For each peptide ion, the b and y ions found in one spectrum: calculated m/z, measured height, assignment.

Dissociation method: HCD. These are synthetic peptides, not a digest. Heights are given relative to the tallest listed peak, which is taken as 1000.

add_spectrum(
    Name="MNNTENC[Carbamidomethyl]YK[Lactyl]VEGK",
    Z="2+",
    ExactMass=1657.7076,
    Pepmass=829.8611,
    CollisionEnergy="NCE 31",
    mz=[147.11,204.13,333.18,360.13,432.25,461.18,632.36,795.42],
    int=[1000,598,505,276,400,42,198,384],
    ion=["y1","y2","y3","b3","y4","b4","y5","y6"]
)

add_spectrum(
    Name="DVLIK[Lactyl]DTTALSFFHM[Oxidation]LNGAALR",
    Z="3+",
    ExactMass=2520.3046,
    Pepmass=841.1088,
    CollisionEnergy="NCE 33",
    mz=[175.12,215.10,288.20,328.19,359.24,429.23,487.30,499.76,573.30,601.34,615.33,690.35,714.43,746.89,782.41,832.93,857.46,861.46,883.46,940.97,998.52,1041.03,1145.59,1229.66,1292.66,1379.69,1492.77,1563.81],
    int=[633,1000,67,754,79,128,56,47,43,154,52,151,220,97,126,120,261,137,120,282,218,377,185,106,239,378,97,78],
    ion=["y1","b2","y2","b3","y3","b7 2+","y5","y9 2+","y10 2+","y6","b11 2+","y12 2+","y7","y13 2+","y14 2+","y15 2+","b7","y8","y16 2+","y17 2+","y9","y18 2+","y10","b11","y11","y12","y13","y14"]
)

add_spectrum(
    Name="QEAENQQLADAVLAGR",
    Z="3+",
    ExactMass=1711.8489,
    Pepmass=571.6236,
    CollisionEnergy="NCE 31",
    mz=[175.12,208.63,232.14,258.11,303.18,329.15,351.20,416.26,458.19,507.29,515.33,586.37,700.29,701.39,772.43,792.90,828.35,1013.57,1127.50,1198.53],
    int=[1000,16,353,437,347,111,11,884,195,10,357,513,135,749,541,18,81,60,7,16],
    ion=["y1","y4 2+","y2","b2","y3","b3","y7 2+","y4","b4","y10 2+","y5","y6","b6","y7","y8","y15 2+","b7","y10","b10","b11"]
)

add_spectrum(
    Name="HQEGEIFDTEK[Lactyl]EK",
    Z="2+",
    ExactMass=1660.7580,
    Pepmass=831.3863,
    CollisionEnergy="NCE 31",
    mz=[147.11,266.12,276.16,395.17,452.19,476.27,581.23,605.31,693.81,694.32,706.36,762.86,821.39,841.38,956.41,968.46,1057.46,1081.54,1186.50,1210.58,1267.61,1386.62,1396.65,1515.66,1524.71],
    int=[399,1000,273,211,64,253,207,120,19,216,409,21,201,57,224,301,20,274,122,32,313,59,453,48,110],
    ion=["y1","b2","y2","b3","b4","y3","b5","y4","b11 2+","b6","y5","y12 2+","y6","b7","b8","y7","b9","y8","b10","y9","y10","b11","y11","b12","y12"]
)

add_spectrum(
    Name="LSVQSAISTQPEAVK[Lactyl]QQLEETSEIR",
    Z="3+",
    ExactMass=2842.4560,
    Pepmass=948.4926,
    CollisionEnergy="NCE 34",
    mz=[175.12,201.12,288.20,300.19,417.25,428.25,504.28,586.32,605.33,699.40,716.87,734.37,786.44,863.41,870.46,914.97,976.49,1015.54,1104.55,1232.61,1432.73,1531.80,1602.83,1828.93],
    int=[482,174,372,168,128,132,304,306,482,189,89,579,80,971,119,161,900,169,780,1000,734,181,119,181],
    ion=["y1","b2","y2","b3","y3","b4","y4","b6","y5","b7","y11 2+","y6","b8","y7","b16 2+","y15 2+","y8","b10","y9","y10","y11","y12","y13","y15"]
)

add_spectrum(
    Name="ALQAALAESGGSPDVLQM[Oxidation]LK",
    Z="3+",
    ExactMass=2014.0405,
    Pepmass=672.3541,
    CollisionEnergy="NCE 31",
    mz=[147.11,185.13,260.20,313.19,384.22,407.23,455.26,480.27,535.29,568.35,639.38,648.37,747.44,768.43,816.42,862.47,959.52,1046.56,1103.58,1160.60,1367.68,1376.67,1560.79],
    int=[1000,474,122,388,443,68,586,917,250,228,336,323,338,245,85,117,699,164,20,17,35,91,25],
    ion=["y1","b2","y2","b3","b4","y3","b5","y8 2+","y4","b6","b7","y5","y6","b8","y16 2+","y7","y8","y9","y10","y11","b15","y13","y15"]
)

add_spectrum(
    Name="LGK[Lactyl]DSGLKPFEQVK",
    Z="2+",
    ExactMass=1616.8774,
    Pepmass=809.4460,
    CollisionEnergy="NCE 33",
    mz=[147.11,171.11,246.18,371.23,374.24,486.26,503.28,566.82,573.29,624.34,630.31,650.35,686.86,724.39,743.39,747.40,752.90,871.49,875.50,988.58,1045.60,1132.64,1244.65,1247.66,1372.71,1471.78],
    int=[312,80,135,282,138,198,98,85,67,66,194,45,74,108,153,1000,304,114,289,60,222,286,120,339,133,64],
    ion=["y1","b2","y2","b3","y3","b4","y4","y10 2+","b5","y11 2+","b6","y5","b12 2+","y12 2+","b7","y6","y13 2+","b8","y7","y8","y9","y10","b11","y11","b12","b13"]
)

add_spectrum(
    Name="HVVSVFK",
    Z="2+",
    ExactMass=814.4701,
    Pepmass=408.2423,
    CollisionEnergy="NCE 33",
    mz=[147.11,237.13,294.18,336.20,393.25,423.24,480.28,522.30,579.35,678.42],
    int=[837,1000,633,289,94,388,154,188,165,190],
    ion=["y1","b2","y2","b3","y3","b4","y4","b5","y5","y6"]
)

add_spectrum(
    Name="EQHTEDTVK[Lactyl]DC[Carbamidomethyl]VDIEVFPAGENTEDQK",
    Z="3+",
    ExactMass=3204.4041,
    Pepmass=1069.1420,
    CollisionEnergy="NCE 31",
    mz=[147.11,258.11,275.17,390.20,395.17,432.19,496.22,496.22,519.24,544.75,570.76,618.28,620.29,625.26,628.28,708.29,734.33,740.28,841.33,863.37,871.88,895.93,920.40,940.40,991.43,1088.49,1140.52,1172.03,1235.55,1236.55,1255.54,1334.62,1344.09,1406.13,1538.69,1691.78,1790.84],
    int=[72,13,61,91,29,8,57,57,22,175,86,146,39,33,69,24,70,46,26,10,25,44,63,79,61,1000,20,8,318,10,30,37,15,8,6,10,3],
    ion=["y1","b2","y2","y3","b3","y7 2+","b4","y9 2+","y4","y10 2+","b9 2+","y11 2+","y5","b5","b10 2+","b11 2+","y6","b6","b7","y7","b14 2+","y16 2+","y8","b8","y9","y10","b9","b20 2+","y11","b21 2+","b10","y12","b23 2+","y24 2+","y26 2+","y15","y16"]
)

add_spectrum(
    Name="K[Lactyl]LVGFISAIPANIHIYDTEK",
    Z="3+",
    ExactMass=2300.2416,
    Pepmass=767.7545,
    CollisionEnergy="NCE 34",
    mz=[147.11,314.21,377.20,413.28,470.30,650.83,655.29,707.37,768.38,905.44,1203.60,1300.65,1413.74,1571.81],
    int=[70,187,46,108,25,104,75,45,1000,76,42,407,28,32],
    ion=["y1","b2","y3","b3","b4","y11 2+","y5","y12 2+","y6","y7","y10","y11","y12","y14"]
)

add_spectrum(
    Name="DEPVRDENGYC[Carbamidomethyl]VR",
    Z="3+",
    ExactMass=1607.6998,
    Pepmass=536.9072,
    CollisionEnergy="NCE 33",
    mz=[175.12,217.61,245.08,274.19,299.15,327.66,342.13,434.22,584.76,597.28,597.30,634.30,654.30,682.82,768.35,841.37,897.39,955.41,1012.42,1012.43],
    int=[58,10,89,34,13,2,3,160,58,53,53,106,83,1000,67,8,23,3,36,36],
    ion=["y1","y3 2+","b2","y2","b5 2+","y5 2+","b3","y3","y9 2+","y4","b5","y10 2+","y5","y11 2+","y6","b7","y7","b8","y8","b9"]
)